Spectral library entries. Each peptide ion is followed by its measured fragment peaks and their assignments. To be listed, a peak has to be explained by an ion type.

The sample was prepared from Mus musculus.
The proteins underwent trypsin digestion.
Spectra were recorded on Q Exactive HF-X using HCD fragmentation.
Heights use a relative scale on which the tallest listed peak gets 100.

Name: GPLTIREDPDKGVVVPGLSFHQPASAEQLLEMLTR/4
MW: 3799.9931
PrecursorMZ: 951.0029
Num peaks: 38
266.124 4 int HQ
268.165 5 b3
276.166 3 y2
341.181 5 int PDK
351.202 2 b4-H2O
369.213 3 b4
384.260 2 int KGVV
389.248 2 y3
398.202 3 int PDKG
464.287 2 b5-H2O
497.273 7 int PDKGV
500.226 2 int SFHQ
502.264 2 int PGLSF
520.291 8 y4
596.342 8 int PDKGVV
640.336 20 b12^2
689.870 30 b13^2
739.403 40 b14^2
781.754 21 b22^3
788.938 34 b15^2
862.439 6 y15^2
875.505 7 y7
882.468 72 b8
1003.568 7 y8
1039.569 9 b20^2
1094.549 25 b10
1113.077 98 y20^2
1162.617 22 y21^2
1212.148 19 y22^2
1290.194 14 y24^2
1290.682 29 y11
1361.712 6 y12
1378.733 3 b13
1458.764 100 y13
1576.865 6 b15
1586.829 13 y14
1723.881 4 y15
2225.146 1 y20
Assignment confidence: 0.99

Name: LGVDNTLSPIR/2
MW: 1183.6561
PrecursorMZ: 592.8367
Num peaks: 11
86.097 100 immonium L/I
87.056 8 immonium N
88.040 5 immonium D
385.258 9 y3
472.289 14 y4
585.372 12 y5
800.457 11 y7
898.473 3 y8-NH3
915.490 13 y8
1014.565 3 y9
1071.575 7 y10
Assignment confidence: 0.99

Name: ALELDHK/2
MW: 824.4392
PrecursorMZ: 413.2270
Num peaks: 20
84.045 5 immonium E-H2O
84.081 32 immonium K-NH3
86.097 82 immonium L/I
110.072 19 immonium H
129.102 37 y1-H2O
147.113 11 y1
157.134 100 a2
185.129 29 b2
215.139 6 int LE-CO
243.133 4 int LE
266.161 10 y2-H2O
284.172 26 y2
312.161 8 y5-H2O^2
366.177 3 int LDH
377.708 6 y6^2
399.199 7 y3
512.284 10 y4
623.314 11 y5-H2O
641.326 25 y5
754.407 3 y6
Assignment confidence: 0.99

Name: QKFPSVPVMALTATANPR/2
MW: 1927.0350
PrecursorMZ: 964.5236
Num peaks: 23
175.119 10 y1
239.150 25 b2-H2O
240.134 22 b2-NH3
257.161 14 b2
283.141 30 int ANP
386.220 12 y3
387.204 11 b3-NH3
404.230 52 b3
431.231 4 int FPSV
669.378 15 b6-H2O
670.361 19 b6-NH3
687.385 10 b6
836.451 6 y16^2
843.469 5 y8
955.524 16 precursor-H2O^2
956.018 22 precursor-NH3^2
1045.547 7 y10
1144.618 4 y11
1241.670 100 y12
1340.732 3 y13
1427.778 5 y14
1524.823 61 y15
1671.895 12 y16
Assignment confidence: 0.99